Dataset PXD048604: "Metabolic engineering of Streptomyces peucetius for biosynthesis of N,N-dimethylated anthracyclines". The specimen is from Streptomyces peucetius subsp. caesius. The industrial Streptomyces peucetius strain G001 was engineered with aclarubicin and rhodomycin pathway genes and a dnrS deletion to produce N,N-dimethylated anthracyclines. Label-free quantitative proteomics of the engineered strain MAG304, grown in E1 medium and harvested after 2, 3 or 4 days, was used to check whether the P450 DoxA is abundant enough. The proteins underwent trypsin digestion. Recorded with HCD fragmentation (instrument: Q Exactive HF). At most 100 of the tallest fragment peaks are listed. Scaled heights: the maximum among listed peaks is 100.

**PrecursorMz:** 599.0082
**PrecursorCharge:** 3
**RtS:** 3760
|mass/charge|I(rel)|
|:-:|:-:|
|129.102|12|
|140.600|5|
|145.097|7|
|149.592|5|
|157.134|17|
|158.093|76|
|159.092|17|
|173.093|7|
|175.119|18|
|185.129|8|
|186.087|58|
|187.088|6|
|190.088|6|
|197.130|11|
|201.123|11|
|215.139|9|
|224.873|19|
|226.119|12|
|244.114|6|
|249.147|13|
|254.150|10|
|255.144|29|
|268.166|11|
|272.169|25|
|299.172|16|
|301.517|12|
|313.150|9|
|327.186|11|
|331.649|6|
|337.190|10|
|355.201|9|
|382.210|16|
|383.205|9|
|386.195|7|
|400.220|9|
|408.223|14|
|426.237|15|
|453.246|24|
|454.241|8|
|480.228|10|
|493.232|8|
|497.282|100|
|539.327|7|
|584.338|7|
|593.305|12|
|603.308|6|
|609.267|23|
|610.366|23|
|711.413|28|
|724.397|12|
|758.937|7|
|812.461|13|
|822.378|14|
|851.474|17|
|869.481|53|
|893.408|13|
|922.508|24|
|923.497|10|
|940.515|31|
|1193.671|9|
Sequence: (+57.02)-GALTALSALAGTTLPQPR 0.75; or something else 0.25
Observed mass: 1794.003 Da
Fragment assignments:
175.119 → y1
272.169 → y2
497.282 → y4
249.147 → y4(2+)
610.366 → y5
711.413 → y6
812.461 → y7
869.481 → y8
940.515 → y9
186.087 → b2
299.172 → b3
400.220 → b4
584.338 → b6
255.144 → y2-NH3
383.205 → y3-NH3
851.474 → y8-H2O
426.237 → y8-H2O(2+)
922.508 → y9-H2O
923.497 → y9-NH3
1193.671 → y12-H2O
382.210 → b4-H2O
453.246 → b5-H2O
724.397 → b8-H2O
158.093 → a2
145.097 → TA-CO internal
157.134 → AL-CO internal
173.093 → TA internal
185.129 → AL internal
197.130 → LT-H2O internal
201.123 → LS internal
215.139 → LT internal
226.119 → PQ internal
187.088 → b2+i